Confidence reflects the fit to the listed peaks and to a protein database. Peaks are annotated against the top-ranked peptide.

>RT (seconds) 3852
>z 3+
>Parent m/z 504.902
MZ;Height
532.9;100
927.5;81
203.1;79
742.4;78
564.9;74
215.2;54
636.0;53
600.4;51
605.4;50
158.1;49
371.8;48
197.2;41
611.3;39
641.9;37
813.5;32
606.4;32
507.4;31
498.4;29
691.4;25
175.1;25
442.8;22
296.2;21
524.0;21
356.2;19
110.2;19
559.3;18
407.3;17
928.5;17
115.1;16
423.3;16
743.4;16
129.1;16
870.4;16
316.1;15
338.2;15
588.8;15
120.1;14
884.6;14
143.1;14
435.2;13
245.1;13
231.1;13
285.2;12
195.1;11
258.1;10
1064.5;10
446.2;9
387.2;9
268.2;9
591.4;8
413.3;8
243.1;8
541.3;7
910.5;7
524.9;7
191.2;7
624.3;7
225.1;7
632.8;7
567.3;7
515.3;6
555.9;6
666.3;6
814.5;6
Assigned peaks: 175.1 is y1, 423.3 is y3, 611.3 is y5, 742.4 is y6, 371.8 is y6++, 870.4 is y7, 927.5 is y8, 1064.5 is y9, 532.9 is y9++, 641.9 is y11++, 691.4 is y12++, 231.1 is b2, 225.1 is b4++, 258.1 is y2-H2O, 910.5 is y8-NH3, 524.0 is y9-H2O++, 632.8 is y11-H2O++, 442.8 is b8-H2O++, 203.1 is a2, 110.2 is imm H, 120.1 is imm F, 743.4 is y6 iso1, 928.5 is y8 iso1
Candidate peptides:
1) MVAFHGQMGMFTR, 0.99
PTMs: none
Molecular formula: C66H101N19O16S3
Monoisotopic mass: 1511.6836 Da
Intensity explained: 46%
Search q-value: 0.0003
Precursor neutral mass: 1511.684 Da
Residues the ladder does not order: A3-F4, G9-M10, F11-T12

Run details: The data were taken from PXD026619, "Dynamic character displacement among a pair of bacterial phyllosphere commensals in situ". Species in the dataset: Rhizobium sp. Leaf68 and Sphingomonas sp. Leaf257. The sample was digested using trypsin. MS/MS on Orbitrap Fusion, fragmentation by HCD. Fragment m/z values are accurate only to about 0.5.